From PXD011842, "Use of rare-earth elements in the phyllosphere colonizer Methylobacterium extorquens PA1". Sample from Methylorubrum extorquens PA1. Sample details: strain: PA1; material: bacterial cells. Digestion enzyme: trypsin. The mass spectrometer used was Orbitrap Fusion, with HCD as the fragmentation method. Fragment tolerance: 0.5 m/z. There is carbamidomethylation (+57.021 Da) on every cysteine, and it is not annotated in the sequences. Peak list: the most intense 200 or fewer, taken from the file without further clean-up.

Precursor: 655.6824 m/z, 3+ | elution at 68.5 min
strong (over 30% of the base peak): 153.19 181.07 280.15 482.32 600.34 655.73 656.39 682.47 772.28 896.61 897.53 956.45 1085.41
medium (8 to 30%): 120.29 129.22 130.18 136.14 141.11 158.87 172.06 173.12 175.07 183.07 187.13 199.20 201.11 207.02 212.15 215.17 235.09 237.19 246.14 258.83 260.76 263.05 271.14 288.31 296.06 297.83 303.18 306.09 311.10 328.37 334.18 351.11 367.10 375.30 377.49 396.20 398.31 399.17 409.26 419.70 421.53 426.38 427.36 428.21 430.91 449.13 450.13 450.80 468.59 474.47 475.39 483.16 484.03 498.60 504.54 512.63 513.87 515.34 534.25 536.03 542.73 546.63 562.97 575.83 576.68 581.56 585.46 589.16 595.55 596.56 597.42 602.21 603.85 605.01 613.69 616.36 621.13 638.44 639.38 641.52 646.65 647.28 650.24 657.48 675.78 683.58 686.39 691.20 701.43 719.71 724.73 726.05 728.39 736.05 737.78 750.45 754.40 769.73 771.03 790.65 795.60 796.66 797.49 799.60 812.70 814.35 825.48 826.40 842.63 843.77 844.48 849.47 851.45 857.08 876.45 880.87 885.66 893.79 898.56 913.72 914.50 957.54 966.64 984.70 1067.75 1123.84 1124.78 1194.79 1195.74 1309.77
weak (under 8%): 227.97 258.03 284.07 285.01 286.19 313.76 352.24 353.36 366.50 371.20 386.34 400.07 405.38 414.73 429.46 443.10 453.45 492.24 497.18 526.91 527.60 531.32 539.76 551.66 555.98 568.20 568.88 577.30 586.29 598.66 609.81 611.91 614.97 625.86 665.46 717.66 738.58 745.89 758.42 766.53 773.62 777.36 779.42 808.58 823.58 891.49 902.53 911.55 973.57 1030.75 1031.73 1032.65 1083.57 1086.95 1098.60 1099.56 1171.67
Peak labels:
- Y immonium, 136.14
- a1, 153.19
- y1, 175.07
- b1, 181.07
- b2, 280.15
- y2, 288.31
- b3, 351.11
- b3 isotope, 352.24
- y4, 482.32
- y4 isotope, 483.16
- y6, 682.47
- y6 isotope, 683.58
- y14^2+, 691.20
- b16^2+, 771.03
- y7, 795.60
- y7 isotope, 796.66
- y17^2+, 843.77
- y8, 896.61
- y8 isotope, 897.53
- b10, 956.45
- b10 isotope, 957.54
- y12, 1194.79
- y12 isotope, 1195.74
- y13, 1309.77
Proposed sequence: [+43.0058]-HVAYAADAGGLTISLGHLR
Conf.: likely